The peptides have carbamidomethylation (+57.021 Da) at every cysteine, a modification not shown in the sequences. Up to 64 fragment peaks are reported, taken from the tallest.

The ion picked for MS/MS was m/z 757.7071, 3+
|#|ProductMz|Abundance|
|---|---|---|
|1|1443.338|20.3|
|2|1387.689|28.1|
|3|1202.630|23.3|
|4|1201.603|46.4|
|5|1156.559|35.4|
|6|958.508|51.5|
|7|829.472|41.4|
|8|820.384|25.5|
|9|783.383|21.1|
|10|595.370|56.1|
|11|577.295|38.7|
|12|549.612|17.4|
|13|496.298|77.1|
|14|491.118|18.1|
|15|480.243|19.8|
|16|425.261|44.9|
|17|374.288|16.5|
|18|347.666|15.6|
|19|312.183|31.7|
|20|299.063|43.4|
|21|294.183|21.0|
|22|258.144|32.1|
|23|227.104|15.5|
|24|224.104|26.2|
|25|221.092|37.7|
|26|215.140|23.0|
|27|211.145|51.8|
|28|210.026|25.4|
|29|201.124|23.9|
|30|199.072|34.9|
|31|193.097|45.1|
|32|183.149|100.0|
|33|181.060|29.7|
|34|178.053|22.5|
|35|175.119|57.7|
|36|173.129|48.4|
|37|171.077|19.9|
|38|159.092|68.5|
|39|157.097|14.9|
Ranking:
1. ESAPLTGVEGEGWEAYVALHR	0.90
Calculated mass: 2270.0968 Da | Bond coverage: 9 of 20 | Source protein: Uncharacterized protein (LtaPh_3315600, A0A640KQV2) | Protein positions: 206-226 | Species: Leishmania tarentolae | Measured neutral mass: 2270.099 Da
Matched peaks:
183.149,int(PL-CO)
496.298,y4
159.092,W immonium
175.119,y1
595.370,y5
211.145,int(PL)
958.508,y8
1201.603,y10
425.261,y3
829.472,y7
199.072,b2-H2O
258.144,int(TGV)
312.183,y2
1387.689,y12
215.140,int(LT)
480.243,b5-H2O
157.097,int(GV)

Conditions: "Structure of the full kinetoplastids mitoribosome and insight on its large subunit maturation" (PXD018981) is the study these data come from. Species listed for the study: Leishmania tarentolae and Trypanosoma cruzi cruzi. Protein digestion was performed with trypsin. Acquisition was done on Q Exactive.